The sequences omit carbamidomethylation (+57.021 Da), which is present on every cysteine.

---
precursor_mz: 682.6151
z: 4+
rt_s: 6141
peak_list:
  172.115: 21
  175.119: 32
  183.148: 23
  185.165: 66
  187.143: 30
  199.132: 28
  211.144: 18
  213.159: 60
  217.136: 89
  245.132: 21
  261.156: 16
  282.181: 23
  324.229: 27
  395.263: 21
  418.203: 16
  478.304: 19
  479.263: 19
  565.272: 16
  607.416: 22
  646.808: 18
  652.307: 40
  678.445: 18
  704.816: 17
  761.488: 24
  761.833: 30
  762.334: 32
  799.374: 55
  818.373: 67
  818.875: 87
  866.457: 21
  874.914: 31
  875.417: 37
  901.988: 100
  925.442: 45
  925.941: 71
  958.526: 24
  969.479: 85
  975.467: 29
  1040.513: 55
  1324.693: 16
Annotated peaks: 175.119 y1; 183.148 int PL-CO; 185.165 a2; 211.144 int PL; 213.159 b2; 282.181 int APL; 324.229 int PLL; 395.263 int APLL; 418.203 y3; 565.272 y4; 607.416 b6; 646.808 y11 2+; 652.307 y5; 761.488 b8-H2O; 761.833 y13 2+; 762.334 y13 2+ isotope; 799.374 y6; 818.373 y14 2+; 818.875 y14 2+ isotope; 874.914 y15 2+; 875.417 y15 2+ isotope; 925.442 y16 2+; 925.941 y16 2+ isotope; 969.479 y8; 1040.513 y9
Likeliest peptide: LVAPLLATVTILDDDHAGIFSFQDR
Confidence: 0.99
Mods: none
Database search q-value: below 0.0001
Observed mass: 2726.431 Da
Order not shown by the fragments: L1-V2, A3-L6, A7-V9, D15-H16, G18-I19, Q23-D24

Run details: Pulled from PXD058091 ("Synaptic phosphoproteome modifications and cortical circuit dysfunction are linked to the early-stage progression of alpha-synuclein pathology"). The origin of the sample is Mus musculus. Enzymatic digestion was performed using trypsin. Fragmentation was carried out by HCD, with Orbitrap Fusion Lumos as the instrument.